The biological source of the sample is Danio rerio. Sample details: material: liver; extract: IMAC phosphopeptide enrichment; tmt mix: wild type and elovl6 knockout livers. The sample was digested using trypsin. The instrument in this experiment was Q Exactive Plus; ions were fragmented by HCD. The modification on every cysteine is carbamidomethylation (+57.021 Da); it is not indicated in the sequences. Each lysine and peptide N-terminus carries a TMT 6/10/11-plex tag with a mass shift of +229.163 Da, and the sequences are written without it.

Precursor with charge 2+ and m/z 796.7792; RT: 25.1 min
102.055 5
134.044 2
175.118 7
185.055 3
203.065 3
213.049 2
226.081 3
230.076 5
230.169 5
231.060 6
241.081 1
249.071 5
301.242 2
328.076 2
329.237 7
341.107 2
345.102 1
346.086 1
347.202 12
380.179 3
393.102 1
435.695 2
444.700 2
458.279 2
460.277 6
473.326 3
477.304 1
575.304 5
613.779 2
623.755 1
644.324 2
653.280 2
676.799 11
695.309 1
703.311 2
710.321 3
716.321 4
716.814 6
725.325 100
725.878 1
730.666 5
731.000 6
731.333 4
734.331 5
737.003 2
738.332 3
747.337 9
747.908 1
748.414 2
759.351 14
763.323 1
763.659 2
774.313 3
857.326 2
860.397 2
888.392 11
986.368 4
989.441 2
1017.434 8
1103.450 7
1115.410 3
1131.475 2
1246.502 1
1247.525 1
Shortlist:
#1 VMDS(ph)DEENDDD [99%]
Modifications: phosphorylation on S4; Intensity explained: 28%; Backbone bonds with an ion: 8 of 10; Neutral mass: 1591.544 Da
Matched peaks:
102.055 5 immonium E
134.044 2 y1
175.118 7 ?
185.055 3 ?
203.065 3 ?
213.049 2 ?
226.081 3 ?
230.076 5 ?
230.169 5 whole tag
231.060 6 y2-H2O
241.081 1 ?
249.071 5 y2
301.242 2 a1
328.076 2 ?
329.237 7 b1
341.107 2 ?
345.102 1 NDD internal
346.086 1 y3-H2O
347.202 12 ?
380.179 3 ?
393.102 1 ?
435.695 2 ?
444.700 2 ?
458.279 2 ?
460.277 6 b2
473.326 3 ?
477.304 1 ?
575.304 5 b3
613.779 2 ?
623.755 1 ?
644.324 2 b4-H3PO4
653.280 2 ?
676.799 11 ?
695.309 1 ?
703.311 2 ?
710.321 3 ?
716.321 4 ?
716.814 6 ?
725.325 100 ?
725.878 1 ?
730.666 5 ?
731.000 6 ?
731.333 4 ?
734.331 5 ?
737.003 2 ?
738.332 3 ?
747.337 9 ?
747.908 1 ?
748.414 2 ?
759.351 14 b5-H3PO4
763.323 1 ?
763.659 2 ?
774.313 3 ?
857.326 2 b5
860.397 2 ?
888.392 11 b6-H3PO4
986.368 4 b6
989.441 2 ?
1017.434 8 b7-H3PO4
1103.450 7 ?
1115.410 3 b7
1131.475 2 b8-H3PO4
1246.502 1 b9-H3PO4
1247.525 1 ?